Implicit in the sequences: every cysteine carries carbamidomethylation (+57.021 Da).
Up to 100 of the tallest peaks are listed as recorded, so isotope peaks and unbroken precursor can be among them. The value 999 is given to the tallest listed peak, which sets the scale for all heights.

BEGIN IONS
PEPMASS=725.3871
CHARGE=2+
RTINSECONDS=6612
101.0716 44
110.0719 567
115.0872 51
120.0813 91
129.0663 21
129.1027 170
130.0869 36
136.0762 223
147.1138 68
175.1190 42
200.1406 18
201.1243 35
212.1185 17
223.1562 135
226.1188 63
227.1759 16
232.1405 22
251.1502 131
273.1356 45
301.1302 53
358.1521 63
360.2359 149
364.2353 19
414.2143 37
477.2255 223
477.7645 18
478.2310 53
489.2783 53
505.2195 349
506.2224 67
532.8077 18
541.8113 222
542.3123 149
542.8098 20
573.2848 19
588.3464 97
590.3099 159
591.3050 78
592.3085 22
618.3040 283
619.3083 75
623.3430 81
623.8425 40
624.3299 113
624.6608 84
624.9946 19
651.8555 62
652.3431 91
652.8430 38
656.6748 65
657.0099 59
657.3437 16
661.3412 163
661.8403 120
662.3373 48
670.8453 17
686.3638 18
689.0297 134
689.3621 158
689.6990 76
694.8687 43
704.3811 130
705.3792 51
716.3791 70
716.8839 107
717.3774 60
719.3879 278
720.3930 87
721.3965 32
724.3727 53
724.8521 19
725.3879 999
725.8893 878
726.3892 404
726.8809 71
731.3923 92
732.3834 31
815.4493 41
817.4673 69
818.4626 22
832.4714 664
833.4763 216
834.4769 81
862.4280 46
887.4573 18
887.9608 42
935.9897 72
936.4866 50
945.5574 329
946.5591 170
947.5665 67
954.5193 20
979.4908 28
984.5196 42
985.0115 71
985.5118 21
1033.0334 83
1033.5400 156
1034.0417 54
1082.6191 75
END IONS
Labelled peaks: 147.1138 is y1 | 360.2359 is y3 | 489.2783 is y4 | 588.3464 is y5 | 719.3879 is y6 | 832.4714 is y7 | 945.5574 is y8 | 1082.6191 is y9 | 541.8113 is y9^2 | 623.3430 is y10^2 | 651.8555 is y11^2 | 505.2195 is b4 | 618.3040 is b5 | 731.3923 is b6 | 862.4280 is b7 | 129.1027 is y1-H2O | 130.0869 is y1-NH3 | 815.4493 is y7-NH3 | 532.8077 is y9-H2O^2 | 477.2255 is a4 | 590.3099 is a5 | 716.3791 is precursor-H2O^2 | 725.3879 is precursor^2 | 223.1562 is int(HI-CO) | 227.1759 is int(II) | 251.1502 is int(HI) | 273.1356 is int(YH-CO) | 301.1302 is int(YH) | 358.1521 is int(GYH) | 364.2353 is int(HII) | 414.2143 is int(YHI) | 110.0719 is Imm-H | 120.0813 is Imm-F | 136.0762 is Imm-Y | 478.2310 is a4 13C | 506.2224 is b4 13C | 542.3123 is y9^2 13C | 542.8098 is y9^2 13C2 | 619.3083 is b5 13C | 623.8425 is y10^2 13C | 716.8839 is precursor-H2O^2 13C | 720.3930 is y6 13C | 721.3965 is y6 13C2 | 725.8893 is precursor^2 13C | 726.3892 is precursor^2 13C2 | 833.4763 is y7 13C | 834.4769 is y7 13C2 | 946.5591 is y8 13C | 947.5665 is y8 13C2
Rank 1: FGYHIIMVEGRK (0.99)
Modified residues: none
Precursor mass error: -0.1 ppm
Intensity explained: 74%
Bonds covered: 10 of 11
Source protein: Peptidyl-prolyl cis-trans isomerase NIMA-interacting 4 (PIN4, Q9Y237)
Position in protein: 120-131
Protein's organism: Homo sapiens
Observed mass: 1448.760 Da
Order taken from the database: G10-R11

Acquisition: This sample is of Homo sapiens origin. Sample conditions: material: cells; extract: HLA class I bound peptides (immunoprecipitation); fraction: SCX fraction 3. MS/MS fragmentation: HCD.